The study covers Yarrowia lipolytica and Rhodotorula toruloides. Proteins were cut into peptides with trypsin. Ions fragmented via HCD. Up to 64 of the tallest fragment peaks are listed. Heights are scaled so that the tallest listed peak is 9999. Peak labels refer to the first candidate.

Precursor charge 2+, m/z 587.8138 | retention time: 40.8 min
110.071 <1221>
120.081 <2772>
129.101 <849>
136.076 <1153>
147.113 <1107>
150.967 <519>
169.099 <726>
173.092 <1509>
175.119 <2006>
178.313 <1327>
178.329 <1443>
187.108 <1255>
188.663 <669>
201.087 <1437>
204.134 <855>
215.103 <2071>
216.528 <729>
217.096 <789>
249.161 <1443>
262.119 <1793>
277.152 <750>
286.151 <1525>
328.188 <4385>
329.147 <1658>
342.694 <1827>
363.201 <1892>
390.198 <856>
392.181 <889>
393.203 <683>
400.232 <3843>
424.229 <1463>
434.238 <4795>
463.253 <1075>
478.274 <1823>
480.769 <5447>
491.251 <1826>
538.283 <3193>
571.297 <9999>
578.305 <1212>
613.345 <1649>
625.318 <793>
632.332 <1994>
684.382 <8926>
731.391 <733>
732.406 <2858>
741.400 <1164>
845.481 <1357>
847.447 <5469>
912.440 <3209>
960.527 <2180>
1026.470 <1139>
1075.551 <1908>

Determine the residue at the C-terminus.
Arginine, written R.

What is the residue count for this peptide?
It contains 10 residues.

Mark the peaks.
110.07 is imm H, 136.08 is imm Y, 175.12 is y1, 187.11 is a2, 215.10 is b2, 286.15 is y5++, 328.19 is b3, 342.69 is y6++, 363.20 is y3, 392.18 is int(DLY), 424.23 is y7++, 434.24 is y4, 480.77 is y8++, 491.25 is b4, 538.28 is y9++, 571.30 is y5, 684.38 is y6, 741.40 is b6, 847.45 is y7, 960.53 is y8, 1075.55 is y9

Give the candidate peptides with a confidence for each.
VDLYLHASTR
Certainty: 99%

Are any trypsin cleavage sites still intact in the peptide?
There are none.

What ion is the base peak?
The ion y5 gives the peak at m/z 571.297; it corresponds to the last 5 residues (HASTR), charge 1+.